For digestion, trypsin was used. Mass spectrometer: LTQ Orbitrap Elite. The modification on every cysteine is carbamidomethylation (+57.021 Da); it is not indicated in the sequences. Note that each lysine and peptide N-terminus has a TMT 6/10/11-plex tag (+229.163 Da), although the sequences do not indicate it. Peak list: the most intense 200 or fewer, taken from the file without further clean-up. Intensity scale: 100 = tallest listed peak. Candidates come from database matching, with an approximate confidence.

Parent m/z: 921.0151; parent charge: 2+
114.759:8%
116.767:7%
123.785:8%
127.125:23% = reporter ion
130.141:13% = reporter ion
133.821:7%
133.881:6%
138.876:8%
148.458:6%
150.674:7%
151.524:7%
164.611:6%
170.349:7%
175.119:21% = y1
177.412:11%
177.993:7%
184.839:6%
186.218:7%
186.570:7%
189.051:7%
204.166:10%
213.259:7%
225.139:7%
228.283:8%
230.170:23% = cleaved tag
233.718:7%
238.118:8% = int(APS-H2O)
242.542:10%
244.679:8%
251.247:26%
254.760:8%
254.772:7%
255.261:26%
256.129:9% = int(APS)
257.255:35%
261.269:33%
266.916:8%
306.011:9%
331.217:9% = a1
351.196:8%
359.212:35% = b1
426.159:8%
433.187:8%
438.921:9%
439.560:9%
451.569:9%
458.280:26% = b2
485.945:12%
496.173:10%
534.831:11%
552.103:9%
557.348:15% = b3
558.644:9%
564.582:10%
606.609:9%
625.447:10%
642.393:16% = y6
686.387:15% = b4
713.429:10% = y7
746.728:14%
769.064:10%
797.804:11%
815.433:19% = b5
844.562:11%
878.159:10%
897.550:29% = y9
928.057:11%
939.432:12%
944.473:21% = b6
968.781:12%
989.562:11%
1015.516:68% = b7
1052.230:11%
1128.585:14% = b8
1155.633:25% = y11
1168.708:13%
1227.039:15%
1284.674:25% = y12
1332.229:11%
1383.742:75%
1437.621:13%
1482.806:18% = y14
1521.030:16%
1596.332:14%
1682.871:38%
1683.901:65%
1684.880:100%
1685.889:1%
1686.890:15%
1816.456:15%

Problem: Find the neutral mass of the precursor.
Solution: 1840.016 Da, obtained as 2 × (m/z − 1.00728).

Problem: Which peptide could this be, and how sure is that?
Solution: EVVEEEAIAPSAIVR, 0.99